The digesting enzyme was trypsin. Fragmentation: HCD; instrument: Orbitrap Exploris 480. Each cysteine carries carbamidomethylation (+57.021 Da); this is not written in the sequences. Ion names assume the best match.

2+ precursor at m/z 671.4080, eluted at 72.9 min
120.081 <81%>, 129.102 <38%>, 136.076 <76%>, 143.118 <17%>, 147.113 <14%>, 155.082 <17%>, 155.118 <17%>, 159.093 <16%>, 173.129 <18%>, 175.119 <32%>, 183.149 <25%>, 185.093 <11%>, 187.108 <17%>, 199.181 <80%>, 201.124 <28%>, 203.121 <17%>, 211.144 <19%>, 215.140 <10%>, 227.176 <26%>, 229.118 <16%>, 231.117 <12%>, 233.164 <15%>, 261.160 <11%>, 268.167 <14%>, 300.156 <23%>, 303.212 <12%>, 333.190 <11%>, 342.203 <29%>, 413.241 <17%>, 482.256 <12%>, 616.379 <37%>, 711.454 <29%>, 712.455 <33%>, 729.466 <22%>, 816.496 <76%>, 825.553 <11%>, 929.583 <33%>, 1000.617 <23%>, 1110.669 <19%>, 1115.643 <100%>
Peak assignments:
- y1, 175.119
- y3, 333.190
- y6, 616.379
- y7, 729.466
- y8, 816.496
- y9, 929.583
- y10, 1000.617
- y11, 1115.643
- b2, 227.176
- b3, 342.203
- b4, 413.241
- y7-H2O, 711.454
- a2, 199.181
- LS-CO internal, 173.129
- LS internal, 201.124
- ID internal, 229.118
- IDA internal, 300.156
First choice: IIDALSLGLLGTR
P(correct): 99%
Mods: none
Formula: C60H108N16O18
Theoretical neutral mass: 1340.8028 Da
Mass error: -1.0 ppm
Matched intensity: 54%
Bond coverage: 8 of 12
Residues whose order the peaks leave open: G8-L10, G11-T12